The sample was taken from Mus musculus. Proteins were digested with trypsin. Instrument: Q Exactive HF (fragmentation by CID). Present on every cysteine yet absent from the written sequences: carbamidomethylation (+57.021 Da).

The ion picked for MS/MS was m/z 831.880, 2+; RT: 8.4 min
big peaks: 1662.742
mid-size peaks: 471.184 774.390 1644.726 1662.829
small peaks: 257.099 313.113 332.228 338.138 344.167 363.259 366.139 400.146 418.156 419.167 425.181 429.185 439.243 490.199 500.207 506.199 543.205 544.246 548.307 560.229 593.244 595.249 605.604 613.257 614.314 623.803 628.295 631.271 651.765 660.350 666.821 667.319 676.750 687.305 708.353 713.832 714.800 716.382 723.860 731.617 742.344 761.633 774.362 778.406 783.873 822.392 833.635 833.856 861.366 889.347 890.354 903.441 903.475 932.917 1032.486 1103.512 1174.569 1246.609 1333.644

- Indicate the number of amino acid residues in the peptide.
  16 amino acid residues.

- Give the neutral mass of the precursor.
  Computed: 1661.745 Da. Method: (m/z − 1.00728) × 2.

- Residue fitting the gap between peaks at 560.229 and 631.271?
  That is a gap of 71.042, so it matches alanine (A) (residue mass 71.037).

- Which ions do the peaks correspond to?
  332.23 (y3), 548.31 (y5), 774.39 (y7), 903.44 (y8), 1032.49 (y9), 1103.51 (y10), 1174.57 (y11), 666.82 (y13^2), 774.36 (y15^2), 418.16 (b4), 560.23 (b6), 631.27 (b7), 889.35 (b9), 313.11 (b3-H2O), 400.15 (b4-H2O), 471.18 (b5-H2O), 543.21 (b6-NH3), 613.26 (b7-H2O), 1662.74 (precursor), 628.30 (int PETDGK)

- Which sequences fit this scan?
  DSQSAAAEEPETDGKK, firm

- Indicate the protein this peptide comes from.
  Protein PRRC2A (Prrc2a, Q7TSC1), residues 360 to 375.